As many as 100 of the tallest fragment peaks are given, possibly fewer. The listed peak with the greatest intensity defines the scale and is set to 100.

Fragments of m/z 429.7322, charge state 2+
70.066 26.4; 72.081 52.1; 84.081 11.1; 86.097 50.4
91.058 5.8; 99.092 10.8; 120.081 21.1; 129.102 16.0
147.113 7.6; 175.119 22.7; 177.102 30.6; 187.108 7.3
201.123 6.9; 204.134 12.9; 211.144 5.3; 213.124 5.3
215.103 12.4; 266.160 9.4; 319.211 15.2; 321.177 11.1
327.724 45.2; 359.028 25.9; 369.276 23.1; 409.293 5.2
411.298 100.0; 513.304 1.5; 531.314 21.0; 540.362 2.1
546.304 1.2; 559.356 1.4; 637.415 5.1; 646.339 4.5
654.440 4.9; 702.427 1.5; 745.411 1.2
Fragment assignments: 147.113 (y1); 321.177 (y3); 531.314 (y5); 266.160 (y5^2); 646.339 (y6); 745.411 (y7); 213.124 (b2); 129.102 (y1-18); 513.304 (y5-18); 70.066 (imm. P); 72.081 (imm. V); 84.081 (imm. K-17); 86.097 (imm. L/I)
Proposed peptides: {"(ac)-AVDPLSSK": "99%"}
Modifications: acetylation on the N-terminus
Theoretical neutral mass: 857.4494 Da
Cleavages seen: 5 of 7
Protein: Transcription factor MafF (Maff, O54791)
Species: Mus musculus
Observed mass: 857.450 Da

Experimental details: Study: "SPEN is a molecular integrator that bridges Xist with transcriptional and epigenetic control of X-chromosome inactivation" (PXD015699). Species: Mus musculus. The sample: material: nuclear extract; extract: GFP-trap immunoprecipitate. The peptides come from proteins digested with trypsin. Spectra from Q Exactive HF-X, fragmentation method HCD.